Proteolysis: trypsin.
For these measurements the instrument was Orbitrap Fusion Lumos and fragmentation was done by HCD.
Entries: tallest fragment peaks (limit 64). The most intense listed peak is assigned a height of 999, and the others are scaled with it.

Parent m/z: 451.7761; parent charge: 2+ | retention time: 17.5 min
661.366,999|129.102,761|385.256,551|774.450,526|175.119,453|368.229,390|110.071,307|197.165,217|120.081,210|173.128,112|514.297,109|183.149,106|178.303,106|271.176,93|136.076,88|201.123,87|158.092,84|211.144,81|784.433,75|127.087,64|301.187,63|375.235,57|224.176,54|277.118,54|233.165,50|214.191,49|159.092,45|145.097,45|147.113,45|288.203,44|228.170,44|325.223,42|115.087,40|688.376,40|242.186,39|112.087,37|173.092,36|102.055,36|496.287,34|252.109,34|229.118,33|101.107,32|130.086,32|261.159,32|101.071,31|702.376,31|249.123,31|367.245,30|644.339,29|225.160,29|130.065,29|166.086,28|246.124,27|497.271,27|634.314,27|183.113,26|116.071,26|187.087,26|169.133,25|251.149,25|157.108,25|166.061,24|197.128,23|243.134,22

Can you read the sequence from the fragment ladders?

A precursor at m/z 451.7761 with charge 2+ means a neutral mass of 901.538 Da.

y fragments, read from the C-terminus, starting with one water and one proton (19.018):
y1 175.119: +156.101 = R
y2 288.203: +113.084 = L/I
y3 385.256: +97.053 = P
y4 514.297: +129.041 = E
y5 661.366: +147.069 = F
y6 774.450: +113.084 = L/I
Final y -> MH+: 128.09 = K

Match: KIFEPLR, calculated mass 901.539 Da. The mass differences alone cannot distinguish L from I.

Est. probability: 0.99
Peak annotations: 661.366 (y5) | 385.256 (y3) | 774.450 (y6) | 175.119 (y1) | 368.229 (y3-NH3) | 120.081 (imm. F) | 514.297 (y4) | 183.149 (internal PL-CO) | 271.176 (y2-NH3) | 158.092 (y1-NH3) | 211.144 (internal PL) | 224.176 (b2-H2O) | 277.118 (internal FE) | 233.165 (internal IF-CO) | 214.191 (a2) | 288.203 (y2) | 242.186 (b2) | 112.087 (imm. R-NH3) | 102.055 (imm. E) | 496.287 (y4-H2O) | 101.107 (a1) | 261.159 (internal IF) | 249.123 (internal FE-CO) | 367.245 (y3-H2O) | 644.339 (y5-NH3) | 225.160 (b2-NH3) | 497.271 (y4-NH3) | 157.108 (y1-H2O)